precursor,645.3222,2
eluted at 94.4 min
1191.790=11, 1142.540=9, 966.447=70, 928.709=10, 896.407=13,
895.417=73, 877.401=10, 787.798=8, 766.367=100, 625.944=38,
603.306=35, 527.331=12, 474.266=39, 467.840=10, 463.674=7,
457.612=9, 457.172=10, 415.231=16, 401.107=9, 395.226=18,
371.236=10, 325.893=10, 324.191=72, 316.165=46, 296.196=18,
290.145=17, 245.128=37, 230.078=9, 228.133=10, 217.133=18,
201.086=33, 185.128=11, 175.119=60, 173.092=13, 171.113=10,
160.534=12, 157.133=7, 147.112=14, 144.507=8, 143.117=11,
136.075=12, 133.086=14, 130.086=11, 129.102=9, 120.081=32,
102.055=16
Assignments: 175.119 [y1] | 290.145 [y2] | 474.266 [y4] | 603.306 [y5] | 766.367 [y6] | 895.417 [y7] | 966.447 [y8] | 324.191 [b3] | 395.226 [b4] | 877.401 [y7-H2O] | 296.196 [a3] | 157.133 [int IA-CO] | 173.092 [int AE-CO] | 185.128 [int IA] | 201.086 [int AE] | 102.055 [imm(E)] | 136.075 [imm(Y)]
Sequence: (pyro)-QVIAEYEALDR (99%)
Mods: cyclisation to pyroglutamate on the N-terminus | Chemical formula: C57H88N14O20 | Theoretical neutral mass: 1288.6299 Da | Precursor error: -0.1 ppm | Explained intensity: 59% | Precursor neutral mass: 1288.630 Da

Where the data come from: Source species: Homo sapiens. Experimental condition: material: ejaculated spermatozoa. Proteins were cut into peptides with trypsin. How were the ions fragmented? By HCD.